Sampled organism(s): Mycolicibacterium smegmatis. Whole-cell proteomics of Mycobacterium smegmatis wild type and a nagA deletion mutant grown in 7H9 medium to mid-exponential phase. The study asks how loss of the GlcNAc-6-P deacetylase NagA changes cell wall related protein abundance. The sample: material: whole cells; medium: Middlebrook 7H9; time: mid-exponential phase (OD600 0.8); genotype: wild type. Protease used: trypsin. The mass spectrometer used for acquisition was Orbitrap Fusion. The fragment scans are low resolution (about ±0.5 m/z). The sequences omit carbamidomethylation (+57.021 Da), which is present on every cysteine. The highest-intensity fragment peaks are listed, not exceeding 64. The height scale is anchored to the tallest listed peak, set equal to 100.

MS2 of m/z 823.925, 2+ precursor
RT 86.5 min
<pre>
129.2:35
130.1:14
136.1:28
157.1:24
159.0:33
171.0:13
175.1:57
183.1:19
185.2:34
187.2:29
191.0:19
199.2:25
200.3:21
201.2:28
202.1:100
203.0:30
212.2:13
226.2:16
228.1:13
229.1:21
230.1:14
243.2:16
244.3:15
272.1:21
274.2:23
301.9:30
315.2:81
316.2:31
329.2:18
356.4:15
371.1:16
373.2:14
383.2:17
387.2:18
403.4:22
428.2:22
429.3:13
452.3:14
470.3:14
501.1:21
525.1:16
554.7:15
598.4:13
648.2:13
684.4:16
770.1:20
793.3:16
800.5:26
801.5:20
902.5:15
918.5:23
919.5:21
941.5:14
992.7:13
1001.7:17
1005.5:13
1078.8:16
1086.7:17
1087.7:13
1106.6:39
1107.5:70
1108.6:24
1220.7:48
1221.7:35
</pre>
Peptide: SNLILGMGETIDEVR (99%)
Modifications: none
Elemental formula: C69H119N19O25S
Monoisotopic mass: 1645.8345 Da
Cleavages seen: 9 of 14
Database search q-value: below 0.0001
Precursor neutral mass: 1645.835 Da
Order not shown by the fragments: S1-N2, G8-D12
Interpreted peaks:
<pre>
129.2:35 ?
130.1:14 ?
136.1:28 ?
157.1:24 y(1)-H2O
159.0:33 ?
171.0:13 ?
175.1:57 y(1)
183.1:19 ?
185.2:34 ?
187.2:29 ?
191.0:19 ?
199.2:25 ?
200.3:21 ?
201.2:28 ?
202.1:100 b(2)
203.0:30 ?
212.2:13 ?
226.2:16 ?
228.1:13 ?
229.1:21 ?
230.1:14 ?
243.2:16 ?
244.3:15 ?
272.1:21 ?
274.2:23 y(2)
301.9:30 ?
315.2:81 b(3)
316.2:31 ?
329.2:18 ?
356.4:15 ?
371.1:16 ?
373.2:14 ?
383.2:17 ?
387.2:18 ?
403.4:22 y(3)
428.2:22 b(4)
429.3:13 ?
452.3:14 ?
470.3:14 ?
501.1:21 ?
525.1:16 ?
554.7:15 ?
598.4:13 b(6)
648.2:13 ?
684.4:16 ?
770.1:20 ?
793.3:16 ?
800.5:26 ?
801.5:20 ?
902.5:15 ?
918.5:23 y(8)
919.5:21 ?
941.5:14 ?
992.7:13 ?
1001.7:17 ?
1005.5:13 ?
1078.8:16 ?
1086.7:17 ?
1087.7:13 ?
1106.6:39 y(10)
1107.5:70 ?
1108.6:24 ?
1220.7:48 ?
1221.7:35 ?
</pre>